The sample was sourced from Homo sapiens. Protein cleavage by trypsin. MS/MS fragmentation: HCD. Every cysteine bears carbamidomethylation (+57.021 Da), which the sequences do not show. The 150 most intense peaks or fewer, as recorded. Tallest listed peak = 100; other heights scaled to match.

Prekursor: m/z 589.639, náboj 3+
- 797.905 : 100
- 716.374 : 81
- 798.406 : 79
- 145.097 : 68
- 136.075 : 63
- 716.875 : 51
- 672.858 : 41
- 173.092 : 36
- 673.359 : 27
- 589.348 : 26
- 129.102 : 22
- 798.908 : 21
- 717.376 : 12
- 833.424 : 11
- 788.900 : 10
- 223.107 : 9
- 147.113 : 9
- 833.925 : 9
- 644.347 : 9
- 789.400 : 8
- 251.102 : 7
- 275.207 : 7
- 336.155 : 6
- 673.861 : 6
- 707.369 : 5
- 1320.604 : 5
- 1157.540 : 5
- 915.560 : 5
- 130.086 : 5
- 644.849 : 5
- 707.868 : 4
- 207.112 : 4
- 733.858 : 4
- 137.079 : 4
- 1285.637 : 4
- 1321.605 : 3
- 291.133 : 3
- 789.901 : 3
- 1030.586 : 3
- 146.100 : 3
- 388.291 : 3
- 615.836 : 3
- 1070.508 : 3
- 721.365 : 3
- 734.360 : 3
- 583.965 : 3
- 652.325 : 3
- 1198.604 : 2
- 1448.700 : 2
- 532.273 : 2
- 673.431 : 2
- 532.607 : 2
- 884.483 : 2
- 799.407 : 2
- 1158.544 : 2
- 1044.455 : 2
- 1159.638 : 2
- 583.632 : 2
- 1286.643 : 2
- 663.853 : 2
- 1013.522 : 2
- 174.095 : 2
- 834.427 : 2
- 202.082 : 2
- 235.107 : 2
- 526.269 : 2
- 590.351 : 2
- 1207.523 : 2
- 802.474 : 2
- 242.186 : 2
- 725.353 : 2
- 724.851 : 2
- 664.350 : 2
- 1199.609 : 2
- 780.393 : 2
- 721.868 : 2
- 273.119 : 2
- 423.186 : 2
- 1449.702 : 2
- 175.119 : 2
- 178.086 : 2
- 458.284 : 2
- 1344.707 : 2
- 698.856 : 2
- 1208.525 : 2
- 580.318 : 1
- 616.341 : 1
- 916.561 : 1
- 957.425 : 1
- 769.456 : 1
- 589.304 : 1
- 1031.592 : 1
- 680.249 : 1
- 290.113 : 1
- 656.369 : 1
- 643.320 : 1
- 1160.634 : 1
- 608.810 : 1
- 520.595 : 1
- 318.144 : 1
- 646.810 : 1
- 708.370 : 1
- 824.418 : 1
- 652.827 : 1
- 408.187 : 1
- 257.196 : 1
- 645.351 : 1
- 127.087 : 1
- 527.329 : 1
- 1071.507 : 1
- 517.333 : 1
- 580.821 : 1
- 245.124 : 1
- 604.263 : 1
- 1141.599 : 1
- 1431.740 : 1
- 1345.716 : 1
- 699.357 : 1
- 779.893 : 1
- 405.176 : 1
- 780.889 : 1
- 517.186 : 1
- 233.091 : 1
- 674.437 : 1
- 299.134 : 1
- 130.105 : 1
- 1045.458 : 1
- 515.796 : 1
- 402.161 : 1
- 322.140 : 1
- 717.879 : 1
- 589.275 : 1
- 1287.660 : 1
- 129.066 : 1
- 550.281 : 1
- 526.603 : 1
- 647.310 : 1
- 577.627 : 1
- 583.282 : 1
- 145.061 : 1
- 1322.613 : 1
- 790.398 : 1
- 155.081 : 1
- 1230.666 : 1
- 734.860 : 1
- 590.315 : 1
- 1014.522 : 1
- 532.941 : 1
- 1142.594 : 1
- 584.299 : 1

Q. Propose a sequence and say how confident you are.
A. TAYSGGAEDLERELKK
Certainty: confident, 99%

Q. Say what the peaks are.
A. 129.066: int. GA, 129.102: y1-H2O, 130.086: y1-NH3, 130.105: y1-H2O 13C, 136.075: imm Y, 137.079: imm Y 13C, 145.061: int. SG, 145.097: a2, 146.100: a2 13C, 147.113: y1, 155.081: b2-H2O, 173.092: b2, 174.095: b2 13C, 202.082: int. SGG, 207.112: int. AY-CO, 223.107: int. YS-CO, 233.091: int. YS-H2O, 235.107: int. AY, 242.186: int. LK, 251.102: int. YS, 257.196: y2-H2O, 273.119: int. SGGA, 275.207: y2, 318.144: b3-H2O, 322.140: int. AYS, 336.155: b3, 388.291: y3, 405.176: b4-H2O, 423.186: b4, 458.284: y7(2+), 515.796: y8(2+), 517.333: y4, 527.329: int. RELK, 532.273: y14(3+), 532.607: y14(3+) 13C, 532.941: y14(3+) 13C2, 580.318: y9(2+), 580.821: y9(2+) 13C, 583.632: parent-H2O(3+), 583.965: parent-NH3(3+), 584.299: parent-NH3(3+) 13C, 615.836: y10(2+), 616.341: y10(2+) 13C, 644.347: y11(2+), 644.849: y11(2+) 13C, 645.351: y11(2+) 13C2, 663.853: y12-H2O(2+), 664.350: y12-H2O(2+) 13C, 672.858: y12(2+), 673.359: y12(2+) 13C, 673.431: y5, 673.861: y12(2+) 13C2, 674.437: y5 13C, 707.369: y13-H2O(2+), 707.868: y13-H2O(2+) 13C, 708.370: y13-H2O(2+) 13C2, 716.374: y13(2+), 716.875: y13(2+) 13C, 717.376: y13(2+) 13C2, 717.879: y13(2+) 13C3, 788.900: y14-H2O(2+), 789.400: y14-H2O(2+) 13C, 789.901: y14-H2O(2+) 13C2, 790.398: y14-H2O(2+) 13C3, 797.905: y14(2+), 798.406: y14(2+) 13C, 798.908: y14(2+) 13C2, 799.407: y14(2+) 13C3, 802.474: y6, 824.418: y15-H2O(2+), 833.424: y15(2+), 833.925: y15(2+) 13C, 834.427: y15(2+) 13C2, 915.560: y7, 916.561: y7 13C, 1030.586: y8, 1031.592: y8 13C, 1159.638: y9, 1160.634: y9 13C, 1230.666: y10, 1344.707: y12, 1345.716: y12 13C, 1431.740: y13